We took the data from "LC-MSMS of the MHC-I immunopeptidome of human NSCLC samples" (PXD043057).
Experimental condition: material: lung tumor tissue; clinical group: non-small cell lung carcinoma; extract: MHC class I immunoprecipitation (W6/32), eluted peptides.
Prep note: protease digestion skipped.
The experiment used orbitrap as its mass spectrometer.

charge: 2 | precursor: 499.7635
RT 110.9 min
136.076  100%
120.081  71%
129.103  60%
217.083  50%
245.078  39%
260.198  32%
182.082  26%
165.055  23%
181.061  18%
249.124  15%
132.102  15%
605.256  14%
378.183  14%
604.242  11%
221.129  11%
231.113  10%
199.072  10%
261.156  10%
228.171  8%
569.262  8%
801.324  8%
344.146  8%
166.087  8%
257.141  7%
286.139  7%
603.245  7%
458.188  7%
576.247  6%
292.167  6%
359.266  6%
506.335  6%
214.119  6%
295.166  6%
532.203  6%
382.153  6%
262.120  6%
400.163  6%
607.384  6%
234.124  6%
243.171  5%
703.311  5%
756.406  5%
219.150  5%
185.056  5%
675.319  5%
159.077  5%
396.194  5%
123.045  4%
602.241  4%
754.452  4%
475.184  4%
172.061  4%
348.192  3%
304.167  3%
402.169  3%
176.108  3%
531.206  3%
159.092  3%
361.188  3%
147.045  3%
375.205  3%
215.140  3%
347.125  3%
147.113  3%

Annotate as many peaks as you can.
- 120.081: immonium F
- 217.083: a2
- 245.078: b2
- 260.198: y2
- 132.102: y1
- 378.183: internal FTF-H2O
- 359.266: y3
- 506.335: y4
- 607.384: y5
- 243.171: y2-NH3
- 396.194: internal FTF
- 754.452: y6
- 475.184: b4-H2O
- 348.192: internal TFV

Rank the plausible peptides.
DEFTFVKL (99%)

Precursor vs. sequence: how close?
The m/z should be 499.7633 in theory, so the error is +0.4 ppm.

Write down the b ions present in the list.
b2.